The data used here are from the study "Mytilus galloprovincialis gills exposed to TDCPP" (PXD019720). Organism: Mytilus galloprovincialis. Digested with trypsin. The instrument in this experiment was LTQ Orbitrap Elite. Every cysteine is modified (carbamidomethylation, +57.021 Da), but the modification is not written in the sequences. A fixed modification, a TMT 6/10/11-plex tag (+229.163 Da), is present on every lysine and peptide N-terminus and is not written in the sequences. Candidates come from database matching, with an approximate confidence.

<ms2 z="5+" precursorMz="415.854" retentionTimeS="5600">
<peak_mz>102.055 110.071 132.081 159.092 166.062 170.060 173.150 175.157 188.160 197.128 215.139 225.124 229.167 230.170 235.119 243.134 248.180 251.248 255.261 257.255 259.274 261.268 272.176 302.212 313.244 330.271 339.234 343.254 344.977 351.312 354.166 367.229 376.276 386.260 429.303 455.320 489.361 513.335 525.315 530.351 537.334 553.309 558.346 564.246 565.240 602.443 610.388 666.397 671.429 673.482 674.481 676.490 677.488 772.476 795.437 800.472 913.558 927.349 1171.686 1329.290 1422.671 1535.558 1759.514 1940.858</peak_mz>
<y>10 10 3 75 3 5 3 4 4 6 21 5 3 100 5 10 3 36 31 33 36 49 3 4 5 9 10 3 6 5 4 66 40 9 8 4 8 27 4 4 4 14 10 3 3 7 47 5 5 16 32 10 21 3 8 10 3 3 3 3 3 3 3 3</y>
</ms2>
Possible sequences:
1. HWLELEAKPHK | 0.99
Explained intensity: 48%; Taxon: Mytilus galloprovincialis
Fragment assignments:
m/z 102.06: E immonium
m/z 110.07: H immonium
m/z 159.09: W immonium
m/z 230.17: tag ion
m/z 339.23: a1
m/z 367.23: b1
m/z 376.28: y1
m/z 513.34: y2
m/z 525.32: a2
m/z 553.31: b2
m/z 558.35: int EAK
m/z 610.39: y3
m/z 666.40: b3
m/z 671.43: int LEAK
m/z 795.44: b4